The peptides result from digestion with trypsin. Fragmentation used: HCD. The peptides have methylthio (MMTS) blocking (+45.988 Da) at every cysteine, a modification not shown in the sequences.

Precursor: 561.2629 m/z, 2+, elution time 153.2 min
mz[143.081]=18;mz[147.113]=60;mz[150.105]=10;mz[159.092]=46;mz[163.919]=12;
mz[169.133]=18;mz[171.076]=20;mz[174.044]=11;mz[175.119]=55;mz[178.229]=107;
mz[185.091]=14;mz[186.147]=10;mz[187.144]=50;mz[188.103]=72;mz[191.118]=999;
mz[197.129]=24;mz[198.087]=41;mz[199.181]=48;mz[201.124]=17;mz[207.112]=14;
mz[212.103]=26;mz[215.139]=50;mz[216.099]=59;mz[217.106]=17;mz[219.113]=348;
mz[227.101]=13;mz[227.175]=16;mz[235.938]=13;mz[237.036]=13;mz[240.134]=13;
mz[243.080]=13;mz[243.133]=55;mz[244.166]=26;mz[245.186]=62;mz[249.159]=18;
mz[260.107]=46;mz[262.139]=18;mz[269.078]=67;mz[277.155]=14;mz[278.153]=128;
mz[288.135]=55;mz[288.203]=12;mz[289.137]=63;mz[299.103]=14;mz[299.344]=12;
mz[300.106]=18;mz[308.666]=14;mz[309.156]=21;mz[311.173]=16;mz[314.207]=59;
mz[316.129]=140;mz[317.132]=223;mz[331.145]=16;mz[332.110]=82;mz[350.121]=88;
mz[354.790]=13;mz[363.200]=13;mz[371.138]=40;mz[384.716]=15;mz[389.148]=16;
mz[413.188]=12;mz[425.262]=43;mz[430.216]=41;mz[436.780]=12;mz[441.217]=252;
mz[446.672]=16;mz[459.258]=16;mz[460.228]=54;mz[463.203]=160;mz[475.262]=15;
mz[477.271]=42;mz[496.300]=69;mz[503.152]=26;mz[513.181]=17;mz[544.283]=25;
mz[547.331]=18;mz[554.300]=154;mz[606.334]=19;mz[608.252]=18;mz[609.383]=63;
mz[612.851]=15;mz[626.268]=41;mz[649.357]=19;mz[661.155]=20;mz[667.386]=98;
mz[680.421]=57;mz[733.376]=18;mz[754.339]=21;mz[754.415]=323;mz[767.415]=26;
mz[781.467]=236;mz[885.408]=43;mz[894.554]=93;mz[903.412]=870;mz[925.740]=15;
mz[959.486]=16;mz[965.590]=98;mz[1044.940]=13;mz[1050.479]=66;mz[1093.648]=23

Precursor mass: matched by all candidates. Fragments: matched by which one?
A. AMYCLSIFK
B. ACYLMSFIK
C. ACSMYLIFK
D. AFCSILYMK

D - AFCSILYMK. The matched b and y ions number 3 for A, 2 for B, 2 for C and 9 for D.

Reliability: 0.99
Assigned peaks:
y1+ 147.113
a2+ 191.118
internal IL-CO 199.181
internal SI 201.124
b2+ 219.113
internal IL 227.175
internal CS 237.036
internal LY-CO 249.159
internal LY 277.155
y2+ 278.153
internal SIL 314.207
internal CSI-H2O 332.110
internal CSI 350.121
y3+ 441.217
internal CSIL 463.203
internal SILY 477.271
y4+ 554.300
y5+ 667.386
y6+ 754.415
y7-H2O+ 885.408
y7+ 903.412
y8+ 1050.479